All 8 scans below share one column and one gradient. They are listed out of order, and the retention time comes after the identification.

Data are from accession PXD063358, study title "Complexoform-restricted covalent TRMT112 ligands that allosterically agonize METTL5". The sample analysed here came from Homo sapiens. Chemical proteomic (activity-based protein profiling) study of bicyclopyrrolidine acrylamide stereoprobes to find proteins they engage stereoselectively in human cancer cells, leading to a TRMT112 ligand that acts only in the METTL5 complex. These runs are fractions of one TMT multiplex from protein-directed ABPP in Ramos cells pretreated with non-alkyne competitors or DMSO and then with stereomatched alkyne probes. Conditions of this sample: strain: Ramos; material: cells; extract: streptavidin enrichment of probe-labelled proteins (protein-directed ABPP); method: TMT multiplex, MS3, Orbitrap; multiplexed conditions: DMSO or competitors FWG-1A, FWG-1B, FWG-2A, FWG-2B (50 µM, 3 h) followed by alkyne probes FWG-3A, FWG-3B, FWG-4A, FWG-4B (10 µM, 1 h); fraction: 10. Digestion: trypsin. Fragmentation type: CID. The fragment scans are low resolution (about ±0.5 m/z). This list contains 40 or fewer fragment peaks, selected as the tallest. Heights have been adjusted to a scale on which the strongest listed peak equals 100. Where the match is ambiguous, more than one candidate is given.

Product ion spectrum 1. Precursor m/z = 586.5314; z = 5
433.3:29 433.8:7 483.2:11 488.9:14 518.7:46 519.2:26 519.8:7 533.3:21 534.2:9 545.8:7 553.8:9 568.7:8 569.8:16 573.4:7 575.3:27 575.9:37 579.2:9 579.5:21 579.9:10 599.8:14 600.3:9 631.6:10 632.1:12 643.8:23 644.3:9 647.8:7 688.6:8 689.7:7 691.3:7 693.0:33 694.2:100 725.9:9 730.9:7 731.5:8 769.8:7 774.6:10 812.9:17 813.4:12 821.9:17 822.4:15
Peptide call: [TMTpro]-K[TMTpro]QPGSSTSSSSHLAK[TMTpro]PSSSR, 99%
Marked peaks: {"533.3": "y5", "518.7": "y7++", "730.9": "y11++", "774.6": "y12++", "545.8": "y13+++", "433.3": "b2++", "691.3": "b8++", "821.9": "b11++", "534.2": "y5 isotope"}
RT (min): 17.8

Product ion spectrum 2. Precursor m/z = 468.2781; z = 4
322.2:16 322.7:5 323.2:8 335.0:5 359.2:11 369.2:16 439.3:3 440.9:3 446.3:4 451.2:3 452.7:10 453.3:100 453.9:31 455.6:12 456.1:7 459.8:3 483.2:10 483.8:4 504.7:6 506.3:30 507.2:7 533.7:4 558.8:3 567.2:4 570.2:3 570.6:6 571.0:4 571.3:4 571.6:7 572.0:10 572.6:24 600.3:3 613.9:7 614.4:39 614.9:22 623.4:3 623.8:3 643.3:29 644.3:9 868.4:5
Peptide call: [TMTpro]-K[TMTpro]PAPPQHFSPR, 99%
Marked peaks: {"359.2": "y3", "506.3": "y4", "643.3": "y5", "322.2": "y5++", "868.4": "y7", "483.2": "y8++", "567.2": "y10++", "369.2": "b1++", "453.3": "b3++", "614.4": "b6++", "507.2": "y4 isotope", "644.3": "y5 isotope"}
RT (min): 22.3

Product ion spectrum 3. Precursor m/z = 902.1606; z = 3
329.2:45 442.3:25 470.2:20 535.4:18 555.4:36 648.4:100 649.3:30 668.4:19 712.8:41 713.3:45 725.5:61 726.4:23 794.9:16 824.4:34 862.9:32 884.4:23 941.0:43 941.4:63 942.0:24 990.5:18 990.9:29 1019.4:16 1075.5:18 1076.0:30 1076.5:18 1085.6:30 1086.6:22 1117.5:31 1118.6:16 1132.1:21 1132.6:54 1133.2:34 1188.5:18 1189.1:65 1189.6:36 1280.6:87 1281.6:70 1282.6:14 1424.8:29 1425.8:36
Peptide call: [TMTpro]-VMIPQDEYPEINFVGLLIGPR, 99%
Marked peaks: {"329.2": "y3", "442.3": "y4", "555.4": "y5", "668.4": "y6", "725.5": "y7", "824.4": "y8", "1424.8": "y13", "713.3": "y13++", "794.9": "y14++", "535.4": "b2", "648.4": "b3", "1117.5": "b7", "1280.6": "b8", "941.4": "b13++", "990.9": "b14++", "1019.4": "b15++", "1076.0": "b16++", "1132.6": "b17++", "1189.1": "b18++", "1085.6": "y10 or y19++", "649.3": "b3 isotope", "726.4": "y7 isotope", "1118.6": "b7 isotope", "1281.6": "b8 isotope"}
RT (min): 171.1

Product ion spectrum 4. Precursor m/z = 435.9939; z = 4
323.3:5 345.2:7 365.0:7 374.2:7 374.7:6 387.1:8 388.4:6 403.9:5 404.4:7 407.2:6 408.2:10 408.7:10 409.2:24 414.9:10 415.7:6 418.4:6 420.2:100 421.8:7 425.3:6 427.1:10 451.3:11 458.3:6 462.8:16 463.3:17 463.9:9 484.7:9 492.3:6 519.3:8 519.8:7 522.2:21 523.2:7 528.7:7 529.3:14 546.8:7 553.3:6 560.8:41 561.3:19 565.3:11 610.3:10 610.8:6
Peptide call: [TMTpro]-M[Oxidation]LAHPLHVISM[Oxidation]R, 99%
Marked peaks: {"409.2": "y3", "522.2": "y4", "484.7": "y8++", "565.3": "b2", "560.8": "b7++", "610.3": "b8++", "523.2": "y4 isotope"}
RT (min): 27.2

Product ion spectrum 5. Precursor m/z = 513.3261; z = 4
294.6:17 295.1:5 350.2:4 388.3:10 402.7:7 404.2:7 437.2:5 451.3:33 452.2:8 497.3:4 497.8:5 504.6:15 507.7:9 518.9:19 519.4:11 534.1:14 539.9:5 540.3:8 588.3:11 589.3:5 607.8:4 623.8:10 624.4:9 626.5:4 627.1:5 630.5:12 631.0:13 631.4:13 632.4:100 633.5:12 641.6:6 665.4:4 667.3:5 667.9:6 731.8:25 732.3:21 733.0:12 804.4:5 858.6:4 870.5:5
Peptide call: [TMTpro]-VISK[TMTpro]PISEHK[TMTpro], 99%
Marked peaks: {"451.3": "y1", "588.3": "y2", "294.6": "y2++", "804.4": "y4", "402.7": "y4++", "507.7": "y6++", "404.2": "b1", "518.9": "b4++", "623.8": "b6++", "667.3": "b7++", "731.8": "b8++", "534.1": "b9+++", "452.2": "y1 isotope", "589.3": "y2 isotope"}
RT (min): 34.9

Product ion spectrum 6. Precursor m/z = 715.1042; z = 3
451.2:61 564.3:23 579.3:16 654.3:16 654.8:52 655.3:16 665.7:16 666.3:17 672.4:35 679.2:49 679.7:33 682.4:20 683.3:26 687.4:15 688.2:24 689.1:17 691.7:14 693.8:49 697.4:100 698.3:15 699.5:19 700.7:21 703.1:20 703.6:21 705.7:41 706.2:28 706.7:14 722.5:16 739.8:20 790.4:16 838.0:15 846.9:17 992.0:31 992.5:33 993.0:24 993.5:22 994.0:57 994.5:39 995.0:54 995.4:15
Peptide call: [TMTpro]-K[TMTpro]SNQQNLGTIK[TMTpro], 99%
Marked peaks: {"451.2": "y1", "564.3": "y2", "722.5": "y4", "654.8": "b6++", "739.8": "b8++", "790.4": "b9++", "846.9": "b10++"}
RT (min): 32.2

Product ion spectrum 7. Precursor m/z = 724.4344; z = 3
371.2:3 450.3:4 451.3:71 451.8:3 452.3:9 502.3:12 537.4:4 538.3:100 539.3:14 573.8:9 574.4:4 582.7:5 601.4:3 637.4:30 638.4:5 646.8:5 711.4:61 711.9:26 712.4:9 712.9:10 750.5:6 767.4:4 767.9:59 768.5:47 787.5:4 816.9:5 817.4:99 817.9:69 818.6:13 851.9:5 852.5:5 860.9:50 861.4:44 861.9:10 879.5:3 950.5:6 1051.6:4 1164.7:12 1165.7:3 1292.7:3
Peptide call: [TMTpro]-LQLQYTLQELVSK[TMTpro], 99%
Marked peaks: {"451.3": "y1", "538.3": "y2", "637.4": "y3", "750.5": "y4", "879.5": "y5", "787.5": "b4", "950.5": "b5", "1051.6": "b6", "1164.7": "b7", "582.7": "b7++", "1292.7": "b8", "646.8": "b8++", "711.4": "b9++", "767.9": "b10++", "817.4": "b11++", "860.9": "b12++", "573.8": "b7-H2O++", "851.9": "b12-H2O++", "539.3": "y2 isotope", "638.4": "y3 isotope", "1165.7": "b7 isotope"}
RT (min): 138.5

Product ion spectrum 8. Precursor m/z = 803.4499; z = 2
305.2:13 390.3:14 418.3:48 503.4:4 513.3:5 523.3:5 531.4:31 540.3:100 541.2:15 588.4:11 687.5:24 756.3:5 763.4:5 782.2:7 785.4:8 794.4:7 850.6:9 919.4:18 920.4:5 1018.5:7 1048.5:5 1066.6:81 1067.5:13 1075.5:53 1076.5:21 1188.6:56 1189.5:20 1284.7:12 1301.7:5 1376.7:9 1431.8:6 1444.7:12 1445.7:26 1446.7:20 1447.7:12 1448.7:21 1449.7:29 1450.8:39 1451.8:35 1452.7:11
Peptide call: [TMTpro]-LIGVYTDFAFR, 99%
Marked peaks: {"540.3": "y4", "756.3": "y6", "919.4": "y7", "1018.5": "y8", "1075.5": "y9", "1188.6": "y10", "418.3": "b1", "531.4": "b2", "588.4": "b3", "687.5": "b4", "850.6": "b5", "1066.6": "b7", "1284.7": "b9", "1431.8": "b10", "305.2": "y2-NH3", "523.3": "y4-NH3", "513.3": "b2-H2O", "1048.5": "b7-H2O", "390.3": "a1", "503.4": "a2", "794.4": "precursor-H2O++", "541.2": "y4 isotope", "920.4": "y7 isotope", "1067.5": "b7 isotope", "1076.5": "y9 isotope", "1189.5": "y10 isotope"}
RT (min): 120.8